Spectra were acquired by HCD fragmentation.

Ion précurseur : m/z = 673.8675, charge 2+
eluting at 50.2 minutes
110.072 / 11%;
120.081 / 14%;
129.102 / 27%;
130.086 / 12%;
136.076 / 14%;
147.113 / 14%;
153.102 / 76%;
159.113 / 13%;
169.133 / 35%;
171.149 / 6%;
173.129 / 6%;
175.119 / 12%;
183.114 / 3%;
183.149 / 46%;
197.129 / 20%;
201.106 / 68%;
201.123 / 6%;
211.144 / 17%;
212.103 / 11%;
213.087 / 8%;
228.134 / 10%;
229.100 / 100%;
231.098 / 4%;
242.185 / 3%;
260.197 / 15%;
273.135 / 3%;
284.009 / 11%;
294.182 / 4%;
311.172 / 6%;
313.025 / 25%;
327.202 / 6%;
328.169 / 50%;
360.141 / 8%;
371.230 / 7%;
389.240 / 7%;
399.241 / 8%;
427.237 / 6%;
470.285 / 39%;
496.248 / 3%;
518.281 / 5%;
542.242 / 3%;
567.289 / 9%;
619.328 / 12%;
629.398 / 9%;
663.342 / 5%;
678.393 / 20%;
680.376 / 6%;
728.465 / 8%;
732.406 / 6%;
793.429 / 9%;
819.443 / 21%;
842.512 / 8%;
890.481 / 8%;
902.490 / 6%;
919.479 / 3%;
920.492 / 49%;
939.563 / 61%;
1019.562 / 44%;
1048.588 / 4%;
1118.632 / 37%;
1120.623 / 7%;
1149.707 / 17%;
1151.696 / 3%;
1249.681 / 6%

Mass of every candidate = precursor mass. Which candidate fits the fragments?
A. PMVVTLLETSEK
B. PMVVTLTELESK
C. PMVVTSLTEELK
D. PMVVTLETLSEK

C = PMVVTSLTEELK. b and y ions matched in the spectrum: 9 for A, 9 for B, 14 for C and 9 for D.

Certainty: high
Fragment ions: b2 = 229.100 | a2 = 201.106 | b3 = 328.169 | y8 = 920.492 | y9 = 1019.562 | y10 = 1118.632 | y1-H2O = 129.102 | y7 = 819.443 | y2 = 260.197 | y1 = 147.113 | y1-NH3 = 130.086 | y5 = 619.328 | internal-TEE = 360.141 | internal-TE-H2O = 213.087 | a4 = 399.241 | y3 = 389.240 | y3-H2O = 371.230 | internal-VT-CO = 173.129 | y6 = 732.406 | internal-VT = 201.123 | y11 = 1249.681 | b4 = 427.237 | y8-H2O = 902.490 | y4 = 518.281 | internal-TE = 231.098 | internal-VT-H2O = 183.114 | y2-H2O = 242.185